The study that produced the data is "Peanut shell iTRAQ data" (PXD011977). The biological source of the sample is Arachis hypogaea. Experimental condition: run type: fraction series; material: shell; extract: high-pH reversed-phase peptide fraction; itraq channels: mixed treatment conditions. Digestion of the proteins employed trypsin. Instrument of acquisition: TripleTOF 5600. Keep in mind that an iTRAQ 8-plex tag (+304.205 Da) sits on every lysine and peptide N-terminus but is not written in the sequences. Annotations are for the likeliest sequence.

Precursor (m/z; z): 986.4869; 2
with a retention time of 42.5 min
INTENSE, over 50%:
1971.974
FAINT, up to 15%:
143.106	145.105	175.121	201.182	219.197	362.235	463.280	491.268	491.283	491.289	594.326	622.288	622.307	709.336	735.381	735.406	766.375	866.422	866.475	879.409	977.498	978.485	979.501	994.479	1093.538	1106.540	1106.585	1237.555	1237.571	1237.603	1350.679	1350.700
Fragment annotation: y1 (175.121) | y7 (709.336) | y11 (1106.540) | y12 (1237.603) | y13 (1350.679) | b1 (362.235) | b2 (491.283) | b3 (622.307) | b4 (735.406) | b10 (1350.700) | a2 (463.280) | a3 (594.326) | precursor-H2O(2+) (977.498)
Peptide: GEMLMLNIGSMSTGAR
Certainty: 90%
Mods: only the fixed ones
Calculated mass: 1970.9894 Da
Precursor mass error: -15.3 ppm
Matched intensity: 14%
Bond coverage: 8 of 15
Source protein: protein-synthesizing GTPase (Ahy_A03g010985, A0A445DP66)
Residues: 393-408
Species: Arachis hypogaea
Observed mass: 1970.959 Da